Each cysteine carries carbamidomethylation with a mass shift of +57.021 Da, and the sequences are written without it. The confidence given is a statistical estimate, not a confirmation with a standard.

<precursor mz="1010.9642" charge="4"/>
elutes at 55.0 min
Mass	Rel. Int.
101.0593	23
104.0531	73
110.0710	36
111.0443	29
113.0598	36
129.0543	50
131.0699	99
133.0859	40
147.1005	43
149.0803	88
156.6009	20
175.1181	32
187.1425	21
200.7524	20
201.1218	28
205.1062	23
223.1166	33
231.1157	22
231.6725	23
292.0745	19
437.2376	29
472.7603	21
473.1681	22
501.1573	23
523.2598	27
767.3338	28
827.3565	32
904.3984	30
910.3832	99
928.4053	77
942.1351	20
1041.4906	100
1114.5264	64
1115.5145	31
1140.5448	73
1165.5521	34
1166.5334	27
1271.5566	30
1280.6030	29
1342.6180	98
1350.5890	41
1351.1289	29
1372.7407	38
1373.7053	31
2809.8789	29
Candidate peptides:
1. HSTAEETATLVMAPPLEEGLGGAMEEM[Oxidation]QPLHEDNFSR (0.50)
2. HSTAEETATLVMAPPLEEGLGGAM[Oxidation]EEMQPLHEDNFSR (0.40)
Source protein: Transport and Golgi organization protein 1 homolog (MIA3, Q5JRA6)
Species: Homo sapiens
Measured neutral mass: 4039.828 Da
Ion assignments for the first candidate: 1041.4906 = b10, 910.3832 = b9-H2O, 1342.6180 = b13, 928.4053 = b9, 104.0531 = immonium M, 1140.5448 = b11, 1114.5264 = y9, 110.0710 = immonium H, 827.3565 = b8, 175.1181 = y1, 904.3984 = y7, 437.2376 = int(PPLE), 767.3338 = y6, 523.2598 = y4, 231.1157 = int(VM)

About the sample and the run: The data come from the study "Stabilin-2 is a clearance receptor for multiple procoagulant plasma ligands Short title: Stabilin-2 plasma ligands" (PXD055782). The analysed material came from Homo sapiens. Sample details: material: cultured cells incubated with human plasma; treatment: human plasma and biotin (TurboID proximity labeling); extract: streptavidin pull-down of biotinylated proteins. Enzyme used for proteolysis: trypsin. Instrument: Q Exactive, HCD.